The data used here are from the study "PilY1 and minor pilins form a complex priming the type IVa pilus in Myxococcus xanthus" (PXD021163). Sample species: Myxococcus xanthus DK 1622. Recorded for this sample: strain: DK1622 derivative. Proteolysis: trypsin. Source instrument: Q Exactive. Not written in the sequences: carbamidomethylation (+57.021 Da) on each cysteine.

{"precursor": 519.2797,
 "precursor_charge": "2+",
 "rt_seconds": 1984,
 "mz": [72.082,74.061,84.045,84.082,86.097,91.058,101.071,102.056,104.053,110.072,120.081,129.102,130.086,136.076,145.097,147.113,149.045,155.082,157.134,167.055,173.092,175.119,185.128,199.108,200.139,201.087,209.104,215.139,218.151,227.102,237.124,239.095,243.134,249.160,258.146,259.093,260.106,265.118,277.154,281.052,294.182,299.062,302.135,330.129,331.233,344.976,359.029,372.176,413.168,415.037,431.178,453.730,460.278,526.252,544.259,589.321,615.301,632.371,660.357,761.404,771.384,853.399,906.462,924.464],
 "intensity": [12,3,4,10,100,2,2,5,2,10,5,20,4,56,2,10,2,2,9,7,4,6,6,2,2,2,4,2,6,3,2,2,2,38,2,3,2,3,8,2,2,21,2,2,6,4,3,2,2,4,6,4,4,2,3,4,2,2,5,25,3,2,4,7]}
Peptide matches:
- IYTAEELAK [high, 99%]
Mods: none; Elemental formula: C47H76N10O16; Monoisotopic mass: 1036.5441 Da; Precursor error: +0.7 ppm; Backbone bonds with an ion: 8 of 8; Precursor neutral mass: 1036.545 Da; Residues whose order the peaks leave open: none
Peaks accounted for: 86.097 (imm. L/I); 136.076 (imm. Y); 249.160 (a2); 761.404 (y7); 129.102 (y1-H2O); 147.113 (y1); 84.082 (imm. K-NH3); 157.134 (int. LA-CO); 277.154 (b2); 924.464 (y8); 218.151 (y2); 185.128 (int. LA); 431.178 (int. TAEE); 331.233 (y3); 660.357 (y6); 102.056 (imm. E); 906.462 (y8-H2O); 130.086 (y1-NH3); 173.092 (int. TA); 84.045 (imm. E-H2O); 460.278 (y4); 589.321 (y5); 453.730 (y8-H2O++); 74.061 (imm. T); 265.118 (int. YT); 259.093 (int. EE); 201.087 (int. AE); 302.135 (int. TAE); 330.129 (int. AEE); 372.176 (int. EEL); 200.139 (y2-H2O); 243.134 (int. EL); 155.082 (int. TA-H2O); 215.139 (int. EL-CO); 145.097 (int. TA-CO); 237.124 (int. YT-CO)